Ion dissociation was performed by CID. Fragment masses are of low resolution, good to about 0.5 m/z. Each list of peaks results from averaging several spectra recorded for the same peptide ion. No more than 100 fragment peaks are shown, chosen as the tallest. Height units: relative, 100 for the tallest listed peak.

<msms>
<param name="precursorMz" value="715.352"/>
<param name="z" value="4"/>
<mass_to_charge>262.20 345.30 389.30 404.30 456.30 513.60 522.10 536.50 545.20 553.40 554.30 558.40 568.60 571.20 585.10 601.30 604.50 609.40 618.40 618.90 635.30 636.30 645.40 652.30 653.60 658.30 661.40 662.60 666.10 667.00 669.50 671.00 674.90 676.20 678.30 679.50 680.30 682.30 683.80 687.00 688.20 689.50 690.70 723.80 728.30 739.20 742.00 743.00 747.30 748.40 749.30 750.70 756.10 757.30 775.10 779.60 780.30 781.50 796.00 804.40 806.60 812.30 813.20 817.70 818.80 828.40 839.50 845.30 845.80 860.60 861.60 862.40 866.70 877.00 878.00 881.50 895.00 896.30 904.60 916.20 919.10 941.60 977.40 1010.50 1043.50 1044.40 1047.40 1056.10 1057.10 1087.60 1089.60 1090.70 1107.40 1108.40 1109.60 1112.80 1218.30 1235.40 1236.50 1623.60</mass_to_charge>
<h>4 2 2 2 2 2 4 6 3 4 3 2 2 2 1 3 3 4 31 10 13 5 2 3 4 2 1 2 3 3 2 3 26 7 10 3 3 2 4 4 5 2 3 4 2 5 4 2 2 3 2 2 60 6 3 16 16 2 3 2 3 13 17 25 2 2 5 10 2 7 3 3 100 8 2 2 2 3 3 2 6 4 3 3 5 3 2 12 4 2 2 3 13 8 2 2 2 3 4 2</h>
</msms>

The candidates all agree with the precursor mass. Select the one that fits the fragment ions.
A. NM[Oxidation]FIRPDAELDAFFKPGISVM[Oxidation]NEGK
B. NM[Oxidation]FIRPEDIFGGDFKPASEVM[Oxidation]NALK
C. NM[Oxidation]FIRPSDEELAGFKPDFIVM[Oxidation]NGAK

(C)

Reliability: 0.99
Identified fragments: b2 = 262.20, b4 = 522.10, b10(2+) or y11(2+) = 618.40, y6 = 635.30, y6 M+1 = 636.30, b11(2+) = 674.90, b5 = 678.30, y7 = 748.40, y14(2+) = 756.10, b14(2+) or y15(2+) = 812.30, y22(3+) = 817.70, b7-NH3 = 845.30, b7 = 862.40, y23(3+) = 866.70, y17(2+) = 941.60, b8 = 977.40, y9 = 1010.50, b18(2+) = 1056.10, y10 = 1107.40, y10 M+1 = 1108.40, b19(2+) = 1112.80